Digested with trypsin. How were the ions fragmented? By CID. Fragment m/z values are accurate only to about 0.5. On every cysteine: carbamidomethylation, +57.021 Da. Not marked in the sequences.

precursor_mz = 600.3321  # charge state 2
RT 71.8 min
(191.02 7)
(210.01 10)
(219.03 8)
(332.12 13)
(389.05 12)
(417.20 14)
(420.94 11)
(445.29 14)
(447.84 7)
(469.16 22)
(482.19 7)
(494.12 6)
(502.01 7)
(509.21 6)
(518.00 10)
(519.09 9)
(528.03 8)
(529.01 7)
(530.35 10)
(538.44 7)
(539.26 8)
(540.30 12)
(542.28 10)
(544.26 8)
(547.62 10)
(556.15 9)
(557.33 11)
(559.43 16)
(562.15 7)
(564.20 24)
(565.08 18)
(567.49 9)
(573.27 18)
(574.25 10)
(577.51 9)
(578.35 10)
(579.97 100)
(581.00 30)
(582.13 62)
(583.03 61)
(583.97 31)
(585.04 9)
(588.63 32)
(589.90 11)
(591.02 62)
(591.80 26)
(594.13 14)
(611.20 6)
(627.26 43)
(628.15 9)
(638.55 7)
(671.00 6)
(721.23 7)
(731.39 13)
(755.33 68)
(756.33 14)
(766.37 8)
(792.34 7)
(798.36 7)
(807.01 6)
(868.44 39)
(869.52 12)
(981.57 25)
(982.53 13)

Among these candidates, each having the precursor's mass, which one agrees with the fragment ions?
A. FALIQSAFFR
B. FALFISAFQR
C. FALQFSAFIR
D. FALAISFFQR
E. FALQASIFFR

Option: A; peptide: FALIQSAFFR. Looking at matched b and y ions, we get 11 for A, 5 for B, 4 for C, 4 for D and 7 for E.

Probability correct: 0.99
Annotated peaks: 469.16 (y3); 540.30 (y4); 627.26 (y5); 755.33 (y6); 868.44 (y7); 981.57 (y8); 219.03 (b2); 332.12 (b3); 445.29 (b4); 573.27 (b5); 731.39 (b7); 482.19 (y8-H2O^2+); 191.02 (a2); 417.20 (a4); 591.02 (precursor-H2O^2+); 628.15 (y5 13C); 756.33 (y6 13C); 869.52 (y7 13C); 982.53 (y8 13C)